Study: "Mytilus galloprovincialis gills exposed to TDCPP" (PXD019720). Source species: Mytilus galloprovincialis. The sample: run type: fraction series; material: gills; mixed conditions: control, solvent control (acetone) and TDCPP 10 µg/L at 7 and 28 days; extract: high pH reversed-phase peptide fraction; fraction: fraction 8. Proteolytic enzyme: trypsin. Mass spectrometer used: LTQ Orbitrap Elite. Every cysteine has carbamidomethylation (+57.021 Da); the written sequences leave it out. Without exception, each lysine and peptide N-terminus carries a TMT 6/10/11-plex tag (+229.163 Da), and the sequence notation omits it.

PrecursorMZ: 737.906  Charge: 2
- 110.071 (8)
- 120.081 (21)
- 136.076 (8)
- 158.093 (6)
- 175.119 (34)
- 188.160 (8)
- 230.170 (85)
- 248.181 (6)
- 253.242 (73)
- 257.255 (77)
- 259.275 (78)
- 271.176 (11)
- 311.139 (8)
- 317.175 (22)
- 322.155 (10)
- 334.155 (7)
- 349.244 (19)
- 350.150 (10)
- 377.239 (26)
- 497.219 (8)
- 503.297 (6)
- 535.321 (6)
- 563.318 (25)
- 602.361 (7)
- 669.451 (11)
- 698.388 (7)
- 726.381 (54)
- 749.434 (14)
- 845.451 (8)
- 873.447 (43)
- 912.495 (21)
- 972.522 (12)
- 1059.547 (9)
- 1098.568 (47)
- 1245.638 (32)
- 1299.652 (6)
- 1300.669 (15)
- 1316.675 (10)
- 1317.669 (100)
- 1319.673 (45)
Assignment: FWYFVSQLR
Est. probability: 99%
Chemical formula: C71[13C]4H104N15[15N]O15; Intensity explained: 48%; Cleavages seen: 7 of 8; Precursor neutral mass: 1473.797 Da
Peak labels: 120.081 imm(F) | 136.076 imm(Y) | 158.093 y1-NH3 | 175.119 y1 | 230.170 intact tag | 271.176 y2-NH3 | 349.244 a1 | 377.239 b1 | 497.219 int WYF | 503.297 y4 | 535.321 a2 | 563.318 b2 | 602.361 y5 | 698.388 a3 | 726.381 b3 | 749.434 y6 | 845.451 a4 | 873.447 b4 | 912.495 y7 | 972.522 b5 | 1059.547 b6 | 1098.568 y8